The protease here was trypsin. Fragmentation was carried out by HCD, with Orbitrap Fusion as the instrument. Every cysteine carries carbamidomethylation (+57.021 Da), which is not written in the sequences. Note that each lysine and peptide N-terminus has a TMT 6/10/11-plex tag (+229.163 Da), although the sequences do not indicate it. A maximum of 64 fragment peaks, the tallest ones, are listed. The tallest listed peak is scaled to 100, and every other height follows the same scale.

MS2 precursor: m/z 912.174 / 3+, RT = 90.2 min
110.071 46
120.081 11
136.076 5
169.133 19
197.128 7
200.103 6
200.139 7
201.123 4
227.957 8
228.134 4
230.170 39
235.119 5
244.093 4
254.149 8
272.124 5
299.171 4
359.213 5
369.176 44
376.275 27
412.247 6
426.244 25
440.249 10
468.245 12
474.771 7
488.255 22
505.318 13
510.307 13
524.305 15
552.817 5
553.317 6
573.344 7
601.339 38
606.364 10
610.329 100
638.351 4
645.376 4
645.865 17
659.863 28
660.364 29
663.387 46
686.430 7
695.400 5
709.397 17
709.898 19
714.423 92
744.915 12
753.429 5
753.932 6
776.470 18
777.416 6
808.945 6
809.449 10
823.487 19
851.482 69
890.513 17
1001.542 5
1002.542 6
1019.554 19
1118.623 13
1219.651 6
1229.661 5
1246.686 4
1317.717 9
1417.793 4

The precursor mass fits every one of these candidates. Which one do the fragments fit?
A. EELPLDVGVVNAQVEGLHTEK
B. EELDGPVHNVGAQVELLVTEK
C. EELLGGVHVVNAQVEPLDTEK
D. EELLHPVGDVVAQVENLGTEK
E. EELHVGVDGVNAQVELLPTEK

Choice D, EELLHPVGDVVAQVENLGTEK. Compare the matched b and y ions: 7 for A, 6 for B, 7 for C, 26 for D and 6 for E.

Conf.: 0.99
Peak identities: b9^2+ (610.33) | b4 (714.42) | b5 (851.48) | immonium H (110.07) | y4 (663.39) | int(PVGD) (369.18) | tag ion (230.17) | b3 (601.34) | b10^2+ 13C (660.36) | b10^2+ (659.86) | y1 (376.28) | b5^2+ (426.24) | b2 (488.26) | int(PV-CO) (169.13) | y7 (1019.55) | a5 (823.49) | b11^2+ 13C (709.90) | y5 (776.47) | b11^2+ (709.40) | y6 (890.51) | b7^2+ (524.31) | y2 (505.32) | y8 (1118.62) | b12^2+ (744.92) | int(PVGDV) (468.25) | y3 (606.36) | b13^2+ 13C (809.45) | y10 (1317.72) | int(PVG) (254.15) | int(PV) (197.13) | int(QV-CO) (200.14) | b6^2+ (474.77) | a3 (573.34) | a4 (686.43) | b13^2+ (808.95) | b9 (1219.65) | y7-H2O 13C (1002.54) | int(AQ) (200.10) | b8^2+ 13C (553.32) | y7-H2O (1001.54) | int(VGD) (272.12) | y9-NH3 (1229.66) | int(HP) (235.12) | b1 (359.21) | b8^2+ (552.82) | int(QV) (228.13) | y4-H2O (645.38) | y9 (1246.69) | int(EN) (244.09) | b11 (1417.79) | int(VAQ) (299.17)